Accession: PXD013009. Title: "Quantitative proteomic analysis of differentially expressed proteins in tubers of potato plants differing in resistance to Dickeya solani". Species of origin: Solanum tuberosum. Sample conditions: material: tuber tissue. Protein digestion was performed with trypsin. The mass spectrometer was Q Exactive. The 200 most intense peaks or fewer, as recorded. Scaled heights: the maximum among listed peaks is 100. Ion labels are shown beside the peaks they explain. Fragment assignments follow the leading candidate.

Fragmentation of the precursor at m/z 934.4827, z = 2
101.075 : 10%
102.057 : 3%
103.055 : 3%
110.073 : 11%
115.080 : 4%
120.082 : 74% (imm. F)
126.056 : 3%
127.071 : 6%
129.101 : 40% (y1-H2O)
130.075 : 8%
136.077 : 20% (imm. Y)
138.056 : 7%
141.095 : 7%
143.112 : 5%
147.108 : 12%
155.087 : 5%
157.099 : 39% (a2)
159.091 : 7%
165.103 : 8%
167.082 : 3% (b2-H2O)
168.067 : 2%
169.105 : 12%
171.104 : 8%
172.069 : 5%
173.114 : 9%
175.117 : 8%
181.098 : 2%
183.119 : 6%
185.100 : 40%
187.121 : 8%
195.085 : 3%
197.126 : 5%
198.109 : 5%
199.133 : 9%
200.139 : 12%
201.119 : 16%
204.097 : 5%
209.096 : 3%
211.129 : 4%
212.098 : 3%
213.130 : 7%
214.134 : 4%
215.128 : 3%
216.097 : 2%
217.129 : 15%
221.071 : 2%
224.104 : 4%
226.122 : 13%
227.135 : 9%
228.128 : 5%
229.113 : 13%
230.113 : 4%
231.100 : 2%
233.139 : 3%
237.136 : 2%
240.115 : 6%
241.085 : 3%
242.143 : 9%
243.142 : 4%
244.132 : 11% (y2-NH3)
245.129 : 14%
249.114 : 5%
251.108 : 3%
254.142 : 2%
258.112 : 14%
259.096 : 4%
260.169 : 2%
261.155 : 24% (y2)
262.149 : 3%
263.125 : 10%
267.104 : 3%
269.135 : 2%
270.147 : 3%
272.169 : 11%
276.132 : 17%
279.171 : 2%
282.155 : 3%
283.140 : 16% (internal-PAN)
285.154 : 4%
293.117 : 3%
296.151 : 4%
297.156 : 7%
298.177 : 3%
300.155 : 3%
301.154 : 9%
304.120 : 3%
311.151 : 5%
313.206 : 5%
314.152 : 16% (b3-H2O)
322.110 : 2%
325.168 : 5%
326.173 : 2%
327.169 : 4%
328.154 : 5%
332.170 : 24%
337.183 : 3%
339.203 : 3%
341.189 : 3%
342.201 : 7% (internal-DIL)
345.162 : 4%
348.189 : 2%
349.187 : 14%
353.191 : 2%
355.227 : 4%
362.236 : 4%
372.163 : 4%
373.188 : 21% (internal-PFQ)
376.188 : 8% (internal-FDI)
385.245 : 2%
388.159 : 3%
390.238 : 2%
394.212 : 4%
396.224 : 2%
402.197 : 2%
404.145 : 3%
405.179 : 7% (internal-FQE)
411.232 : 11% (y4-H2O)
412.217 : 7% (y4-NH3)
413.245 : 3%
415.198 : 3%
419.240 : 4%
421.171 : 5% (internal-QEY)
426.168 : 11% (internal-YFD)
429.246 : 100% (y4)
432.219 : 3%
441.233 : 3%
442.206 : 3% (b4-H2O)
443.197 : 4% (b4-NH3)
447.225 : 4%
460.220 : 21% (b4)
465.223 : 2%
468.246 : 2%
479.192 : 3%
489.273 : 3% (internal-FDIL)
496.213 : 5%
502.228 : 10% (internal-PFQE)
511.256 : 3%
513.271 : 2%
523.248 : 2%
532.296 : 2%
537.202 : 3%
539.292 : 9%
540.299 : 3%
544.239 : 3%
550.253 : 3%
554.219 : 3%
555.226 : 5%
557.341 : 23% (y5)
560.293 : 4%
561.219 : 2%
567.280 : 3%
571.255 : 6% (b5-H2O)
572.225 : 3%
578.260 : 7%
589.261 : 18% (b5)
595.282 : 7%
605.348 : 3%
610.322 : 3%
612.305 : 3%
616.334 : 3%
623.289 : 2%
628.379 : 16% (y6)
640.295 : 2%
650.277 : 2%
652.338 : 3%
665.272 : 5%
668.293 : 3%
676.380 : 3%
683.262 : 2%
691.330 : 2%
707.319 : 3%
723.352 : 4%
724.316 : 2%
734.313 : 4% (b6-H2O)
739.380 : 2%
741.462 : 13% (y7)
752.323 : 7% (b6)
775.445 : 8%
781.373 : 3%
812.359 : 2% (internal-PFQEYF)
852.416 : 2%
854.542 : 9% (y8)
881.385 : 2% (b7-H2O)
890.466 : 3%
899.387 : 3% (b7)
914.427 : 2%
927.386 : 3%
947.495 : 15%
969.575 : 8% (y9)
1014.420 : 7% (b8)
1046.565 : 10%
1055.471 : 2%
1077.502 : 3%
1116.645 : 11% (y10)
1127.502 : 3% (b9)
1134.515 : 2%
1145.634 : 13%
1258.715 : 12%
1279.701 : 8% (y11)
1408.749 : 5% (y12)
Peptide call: SPFQEYFDILAKPANK
Confidence in the match: 99%
Lower-ranked matches: none in contention
Molecular formula: C88H130N20O25; Monoisotopic mass: 1866.9516 Da; Cleavages seen: 10 of 15; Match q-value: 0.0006